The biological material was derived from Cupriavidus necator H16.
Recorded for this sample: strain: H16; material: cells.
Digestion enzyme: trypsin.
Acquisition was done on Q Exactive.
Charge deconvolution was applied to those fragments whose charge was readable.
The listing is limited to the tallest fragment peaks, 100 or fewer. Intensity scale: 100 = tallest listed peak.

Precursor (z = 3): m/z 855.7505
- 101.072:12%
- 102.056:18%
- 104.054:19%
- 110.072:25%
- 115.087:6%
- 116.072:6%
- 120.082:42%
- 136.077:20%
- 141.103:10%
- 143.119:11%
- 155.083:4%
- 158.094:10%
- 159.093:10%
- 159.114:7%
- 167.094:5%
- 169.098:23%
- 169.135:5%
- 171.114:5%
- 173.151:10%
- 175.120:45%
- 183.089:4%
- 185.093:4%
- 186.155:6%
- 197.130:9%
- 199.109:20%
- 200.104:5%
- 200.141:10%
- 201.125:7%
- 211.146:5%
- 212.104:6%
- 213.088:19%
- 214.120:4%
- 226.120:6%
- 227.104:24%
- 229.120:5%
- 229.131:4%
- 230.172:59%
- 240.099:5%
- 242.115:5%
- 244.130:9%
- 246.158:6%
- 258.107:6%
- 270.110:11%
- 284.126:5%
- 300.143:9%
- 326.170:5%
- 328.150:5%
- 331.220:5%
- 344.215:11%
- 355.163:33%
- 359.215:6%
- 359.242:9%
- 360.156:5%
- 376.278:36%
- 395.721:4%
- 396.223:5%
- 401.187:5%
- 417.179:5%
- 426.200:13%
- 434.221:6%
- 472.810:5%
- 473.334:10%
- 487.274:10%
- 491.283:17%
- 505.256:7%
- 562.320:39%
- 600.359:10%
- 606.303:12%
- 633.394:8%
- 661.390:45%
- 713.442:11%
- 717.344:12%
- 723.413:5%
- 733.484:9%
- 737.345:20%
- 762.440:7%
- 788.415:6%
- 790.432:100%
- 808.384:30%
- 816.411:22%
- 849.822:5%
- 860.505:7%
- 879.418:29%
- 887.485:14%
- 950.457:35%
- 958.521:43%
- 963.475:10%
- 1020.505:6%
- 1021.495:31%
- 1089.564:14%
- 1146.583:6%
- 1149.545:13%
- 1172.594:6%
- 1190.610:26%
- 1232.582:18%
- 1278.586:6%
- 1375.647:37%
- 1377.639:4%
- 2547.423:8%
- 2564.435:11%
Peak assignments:
ion	m/z
y1	175.120
y2	246.158
y4	434.221
y5	505.256
y6	606.303
y7	737.345
y8	808.384
y9	879.418
y10	950.457
y11	1021.495
y12	1149.545
y13	1278.586
y14	1375.647
b1	344.215
b2	491.283
b3	562.320
b4	661.390
b5	790.432
b6	887.485
b7	958.521
b8	1089.564
b9	1190.610
y1-NH3	158.094
y2-NH3	229.131
b9-H2O	1172.594
a4	633.394
a5	762.440
int. PA-CO	141.103
int. AV-CO	143.119
int. PA	169.098
int. AV	171.114
int. TP	199.109
int. QA	200.104
int. VE-CO	201.125
int. AAA	214.120
int. EP	227.104
int. VE	229.120
int. EQ-H2O	240.099
int. EQ	258.107
int. VEP	326.170
int. TPE	328.150
int. PEQ	355.163
int. PAMT	401.187
int. PEQA	426.200
immonium Q	101.072
immonium E	102.056
immonium M	104.054
immonium F	120.082
tag ion	230.172
Best match: (tmt)-NFAVEPAMTPEQAAAAMTAGMAR (prob. 0.99)
Molecular formula: C106[13C]4H178N29[15N]O34S3
Theoretical neutral mass: 2564.2388 Da
Error: -3.6 ppm
Matched intensity: 68%
Backbone bonds with an ion: 21 of 22
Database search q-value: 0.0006
Organism: Cupriavidus necator
Neutral mass: 2564.230 Da
Order not shown by the fragments: G20-M21